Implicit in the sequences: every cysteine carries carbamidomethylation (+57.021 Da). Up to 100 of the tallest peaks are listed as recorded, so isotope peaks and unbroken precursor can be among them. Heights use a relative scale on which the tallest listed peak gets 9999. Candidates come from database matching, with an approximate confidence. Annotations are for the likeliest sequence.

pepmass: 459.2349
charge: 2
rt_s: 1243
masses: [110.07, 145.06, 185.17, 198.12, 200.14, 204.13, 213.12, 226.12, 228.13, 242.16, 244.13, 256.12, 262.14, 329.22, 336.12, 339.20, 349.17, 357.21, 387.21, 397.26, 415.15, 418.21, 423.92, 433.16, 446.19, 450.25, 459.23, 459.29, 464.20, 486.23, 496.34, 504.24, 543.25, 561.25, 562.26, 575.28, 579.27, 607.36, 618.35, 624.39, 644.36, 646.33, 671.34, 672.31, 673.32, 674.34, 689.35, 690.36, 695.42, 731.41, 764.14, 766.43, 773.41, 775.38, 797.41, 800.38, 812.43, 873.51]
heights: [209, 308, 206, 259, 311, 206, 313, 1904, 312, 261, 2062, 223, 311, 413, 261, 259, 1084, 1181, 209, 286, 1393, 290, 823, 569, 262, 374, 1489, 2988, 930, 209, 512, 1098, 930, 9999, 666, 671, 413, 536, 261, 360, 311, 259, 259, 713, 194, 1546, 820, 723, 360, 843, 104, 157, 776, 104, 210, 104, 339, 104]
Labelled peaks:
y5+	561.25
y2-H2O+	244.13
y6+	674.34
int. PDSD	415.15
y3+	349.17
y4+	464.20
y5-H2O+	543.25
y2+	262.14
y4-H2O+	446.19
Shortlist: {"RSLPDSDK": "65%"}

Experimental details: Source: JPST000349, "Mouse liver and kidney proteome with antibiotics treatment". Source organism: Mus musculus. The peptides come from proteins digested with trypsin. Mass spectrometer: TripleTOF 5600.